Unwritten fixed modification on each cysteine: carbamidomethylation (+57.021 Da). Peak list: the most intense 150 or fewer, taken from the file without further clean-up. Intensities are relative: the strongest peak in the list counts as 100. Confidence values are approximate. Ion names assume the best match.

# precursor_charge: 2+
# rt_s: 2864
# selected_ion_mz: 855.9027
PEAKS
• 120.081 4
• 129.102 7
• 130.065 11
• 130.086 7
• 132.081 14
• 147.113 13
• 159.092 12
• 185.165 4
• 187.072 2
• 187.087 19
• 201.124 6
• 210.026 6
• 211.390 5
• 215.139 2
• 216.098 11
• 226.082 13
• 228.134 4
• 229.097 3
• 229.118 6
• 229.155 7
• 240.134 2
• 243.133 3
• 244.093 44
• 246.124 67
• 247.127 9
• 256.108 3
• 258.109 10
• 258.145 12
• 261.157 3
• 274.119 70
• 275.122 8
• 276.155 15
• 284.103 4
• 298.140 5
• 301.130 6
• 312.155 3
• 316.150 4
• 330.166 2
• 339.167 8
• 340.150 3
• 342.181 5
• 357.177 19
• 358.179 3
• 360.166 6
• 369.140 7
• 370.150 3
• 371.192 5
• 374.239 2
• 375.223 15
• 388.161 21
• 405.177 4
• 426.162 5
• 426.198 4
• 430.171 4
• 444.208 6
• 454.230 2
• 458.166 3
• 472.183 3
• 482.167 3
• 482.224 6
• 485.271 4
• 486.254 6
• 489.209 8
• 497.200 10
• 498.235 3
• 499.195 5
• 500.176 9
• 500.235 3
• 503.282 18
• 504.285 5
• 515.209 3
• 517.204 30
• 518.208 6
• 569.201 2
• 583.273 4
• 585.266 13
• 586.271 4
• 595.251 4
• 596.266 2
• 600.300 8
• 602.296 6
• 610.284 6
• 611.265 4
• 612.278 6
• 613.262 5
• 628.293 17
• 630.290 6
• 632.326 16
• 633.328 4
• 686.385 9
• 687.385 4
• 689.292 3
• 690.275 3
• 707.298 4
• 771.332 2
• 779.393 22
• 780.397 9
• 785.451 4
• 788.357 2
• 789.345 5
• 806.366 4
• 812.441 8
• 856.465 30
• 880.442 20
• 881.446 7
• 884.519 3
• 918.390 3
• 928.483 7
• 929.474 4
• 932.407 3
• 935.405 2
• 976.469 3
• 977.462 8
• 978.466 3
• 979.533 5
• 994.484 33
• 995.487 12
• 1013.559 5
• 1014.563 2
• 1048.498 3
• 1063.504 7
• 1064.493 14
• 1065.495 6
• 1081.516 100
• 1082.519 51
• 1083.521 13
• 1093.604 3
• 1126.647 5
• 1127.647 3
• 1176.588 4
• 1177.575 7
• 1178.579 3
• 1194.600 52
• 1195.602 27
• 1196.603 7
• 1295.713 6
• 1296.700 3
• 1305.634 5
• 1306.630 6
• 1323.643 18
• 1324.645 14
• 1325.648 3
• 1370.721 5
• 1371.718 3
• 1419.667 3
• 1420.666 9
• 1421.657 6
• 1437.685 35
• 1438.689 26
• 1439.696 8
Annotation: y9 1081.516; b2 274.119; a2 246.124; y10 1194.600; y9 isotope 1082.519; int. NE 244.093; y12 1437.685; y8 994.484; b4 517.204; y10 isotope 1195.602; y12 isotope 1438.689; y6 779.393; b3 388.161; y7 880.442; int. NEL 357.177; y4 503.282; y11 1323.643; y5 632.326; y2 276.155; y3 375.223; y9-NH3 1064.493; y11 isotope 1324.645; y1 147.113; y9 2nd isotope 1083.521; int. NE-H2O 226.082; y8 isotope 995.487; y2-H2O 258.145; immonium W 159.092; int. NT 216.098; int. EQ 258.109; y12-NH3 1420.666; b4-NH3 500.176; a2 isotope 247.127; y6 isotope 780.397; y12 2nd isotope 1439.696; b2 isotope 275.122; int. NEL-H2O 339.167; a4 489.209; y8-NH3 977.462; y7 isotope 881.446; y9-H2O 1063.504; y10 2nd isotope 1196.603; y1-H2O 129.102; y10-NH3 1177.575; y1-NH3 130.086; y9-NH3 isotope 1065.495; b5-H2O 612.278; y4-NH3 486.254; int. NELS 444.208; b4 isotope 518.208; b5 630.290; int. WN 301.130; y12-NH3 isotope 1421.657; int. VE 229.118; a5 602.296; int. LS 201.124; a3 360.166; y11-H2O isotope 1306.630; y11-H2O 1305.634; y4 isotope 504.285; b4-H2O 499.195; b5-NH3 613.262; int. FEQ 405.177; y10-H2O 1176.588; int. WNE 430.171; int. QV 228.134; y4-H2O 485.271; y5 isotope 633.328; immonium F 120.081; y8-H2O 976.469; y10-NH3 isotope 1178.579; y11 2nd isotope 1325.648; int. ELS-H2O 312.155; int. EL 243.133; int. NEL isotope 358.179; y12-H2O 1419.667; b2-H2O 256.108; b3-H2O 370.150; y8-NH3 isotope 978.466; b8 932.407; int. EL-CO 215.139; int. ELS 330.166
Putative peptide: SWNELSNTFEQVEK (prob. 0.99)
Modifications: none | Elemental formula: C75H111N19O27 | Mass error: +0.7 ppm | Bond coverage: 12 of 13 | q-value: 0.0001 | From protein: Sll1863 protein (sll1863, P74485)

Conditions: Species of origin: Synechocystis sp. PCC 6803 substr. GT-I. Sample conditions: strain: PCC 6803 substrain GT-I; material: cells; medium: BG-11; setting: turbidostat photobioreactor, artificial day-night light regime, 7% CO2. Peptides were generated by digestion with trypsin. The instrument in this experiment was Q Exactive HF; ions were fragmented by HCD.